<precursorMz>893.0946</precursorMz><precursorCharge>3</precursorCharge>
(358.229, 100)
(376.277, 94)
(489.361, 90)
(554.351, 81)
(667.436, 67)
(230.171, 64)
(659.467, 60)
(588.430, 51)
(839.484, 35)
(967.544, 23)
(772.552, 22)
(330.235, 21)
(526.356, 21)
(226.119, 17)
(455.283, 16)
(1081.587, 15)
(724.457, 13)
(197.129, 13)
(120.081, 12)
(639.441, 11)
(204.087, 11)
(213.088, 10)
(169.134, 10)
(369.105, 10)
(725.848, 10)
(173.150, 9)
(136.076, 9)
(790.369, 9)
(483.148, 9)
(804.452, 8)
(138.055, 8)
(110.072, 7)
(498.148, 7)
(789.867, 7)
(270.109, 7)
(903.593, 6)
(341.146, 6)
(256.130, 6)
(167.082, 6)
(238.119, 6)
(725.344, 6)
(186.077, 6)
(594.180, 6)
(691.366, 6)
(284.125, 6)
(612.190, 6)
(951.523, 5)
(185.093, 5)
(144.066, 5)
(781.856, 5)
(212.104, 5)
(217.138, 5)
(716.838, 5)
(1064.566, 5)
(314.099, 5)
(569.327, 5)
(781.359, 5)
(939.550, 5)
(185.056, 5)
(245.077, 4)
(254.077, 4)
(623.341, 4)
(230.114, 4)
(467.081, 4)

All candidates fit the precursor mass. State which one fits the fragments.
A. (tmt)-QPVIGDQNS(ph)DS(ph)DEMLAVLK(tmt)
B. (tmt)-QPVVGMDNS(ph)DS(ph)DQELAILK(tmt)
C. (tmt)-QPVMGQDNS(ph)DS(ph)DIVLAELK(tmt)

(A)
b and y ion matches: 15 for A, 5 for B and 6 for C.

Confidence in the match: 99%
Matched peaks: 169.13 (int(PV-28)), 197.13 (int(PV)), 230.17 (tag ion), 245.08 (int(DE)), 330.24 (y4^2+), 358.23 (b1), 376.28 (y1), 455.28 (b2), 489.36 (y2), 526.36 (a3), 554.35 (b3), 588.43 (y3), 639.44 (a4), 659.47 (y4), 667.44 (b4), 724.46 (b5), 772.55 (y5), 839.48 (b6), 903.59 (y6), 939.55 (a7), 967.54 (b7), 1064.57 (b8-17), 1081.59 (b8)